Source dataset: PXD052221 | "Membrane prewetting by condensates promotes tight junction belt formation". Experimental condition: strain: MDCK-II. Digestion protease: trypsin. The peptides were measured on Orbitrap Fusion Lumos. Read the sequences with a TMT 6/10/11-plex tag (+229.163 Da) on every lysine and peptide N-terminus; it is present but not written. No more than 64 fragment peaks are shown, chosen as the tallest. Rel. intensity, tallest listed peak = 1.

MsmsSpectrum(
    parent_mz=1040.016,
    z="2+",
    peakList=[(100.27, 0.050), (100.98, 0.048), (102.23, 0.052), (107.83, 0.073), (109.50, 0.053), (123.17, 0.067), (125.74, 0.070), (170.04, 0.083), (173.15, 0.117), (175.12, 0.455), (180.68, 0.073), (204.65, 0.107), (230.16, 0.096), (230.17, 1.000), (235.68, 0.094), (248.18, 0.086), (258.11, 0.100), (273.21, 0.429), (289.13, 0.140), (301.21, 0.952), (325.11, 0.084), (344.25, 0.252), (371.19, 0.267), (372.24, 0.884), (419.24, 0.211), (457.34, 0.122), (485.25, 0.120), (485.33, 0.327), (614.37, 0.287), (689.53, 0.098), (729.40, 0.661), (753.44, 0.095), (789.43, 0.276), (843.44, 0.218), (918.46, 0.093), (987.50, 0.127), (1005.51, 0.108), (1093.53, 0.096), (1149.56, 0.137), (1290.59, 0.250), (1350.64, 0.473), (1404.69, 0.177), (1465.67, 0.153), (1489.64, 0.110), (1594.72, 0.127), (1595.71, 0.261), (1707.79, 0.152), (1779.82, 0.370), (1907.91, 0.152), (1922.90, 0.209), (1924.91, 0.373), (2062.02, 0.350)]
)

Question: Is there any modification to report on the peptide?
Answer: No reportable modification.

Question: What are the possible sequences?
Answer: AALEDNSGSSELQEIMR
Posterior probability: 99%

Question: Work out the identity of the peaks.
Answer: 175.12 -> y1+, 230.17 -> tag ion, 258.11 -> internal QE, 273.21 -> a1+, 289.13 -> y2-NH3+, 301.21 -> b1+, 344.25 -> a2+, 371.19 -> internal ELQ, 372.24 -> b2+, 419.24 -> y3+, 457.34 -> a3+, 485.33 -> b3+, 614.37 -> b4+, 729.40 -> b5+, 789.43 -> y6+, 843.44 -> b6+, 918.46 -> y7+, 987.50 -> b8+, 1005.51 -> y8+, 1149.56 -> y10+, 1290.59 -> b11+, 1350.64 -> y12+, 1465.67 -> y13+, 1594.72 -> y14+, 1707.79 -> y15+